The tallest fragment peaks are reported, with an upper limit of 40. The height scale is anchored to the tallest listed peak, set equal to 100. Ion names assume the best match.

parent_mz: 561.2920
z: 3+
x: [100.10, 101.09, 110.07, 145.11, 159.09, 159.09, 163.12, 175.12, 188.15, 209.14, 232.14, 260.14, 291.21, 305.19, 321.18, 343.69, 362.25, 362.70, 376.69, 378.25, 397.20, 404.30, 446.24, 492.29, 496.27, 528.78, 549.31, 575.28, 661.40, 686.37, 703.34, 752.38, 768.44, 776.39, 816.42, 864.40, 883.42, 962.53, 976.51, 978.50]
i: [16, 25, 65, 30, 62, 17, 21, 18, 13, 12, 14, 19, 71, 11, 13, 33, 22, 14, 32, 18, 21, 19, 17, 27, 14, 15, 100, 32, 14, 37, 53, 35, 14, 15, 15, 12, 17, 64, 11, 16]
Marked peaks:
m/z 291.21: y(1)
m/z 378.25: y(2)
m/z 492.29: y(4)
m/z 549.31: y(5)
m/z 686.37: y(6)
m/z 343.69: y(6)^2
m/z 260.14: b(1)
m/z 397.20: b(2)
m/z 496.27: b(3)
m/z 752.38: b(6)
m/z 376.69: b(6)^2
m/z 883.42: b(7)
m/z 978.50: b(8)-H2O
m/z 232.14: a(1)
m/z 110.07: imm. H
m/z 145.11: tag ion
Shortlist:
* [iTRAQ4plex]-N[Deamidated]HVAGQMLHGGGSK[iTRAQ4plex], very high
Mods: an iTRAQ 4-plex tag on the N-terminus, deamidation on N1 and an iTRAQ 4-plex tag on K14; Chemical formula: C65[13C]6H116N22[15N]2O21S; Theoretical neutral mass: 1680.8610 Da; Backbone bonds with an ion: 10 of 13; Source protein: Carnitine O-acetyltransferase (Crat, P47934); Species: Mus musculus; Observed mass: 1680.854 Da; Residues whose order the peaks leave open: A4-Q6

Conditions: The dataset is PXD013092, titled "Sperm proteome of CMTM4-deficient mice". Sample species: Mus musculus. Recorded for this sample: material: sperm; itraq mix: Cmtm4 knockout and wild type. The protease used was trypsin. Mass spectrometer: Q Exactive.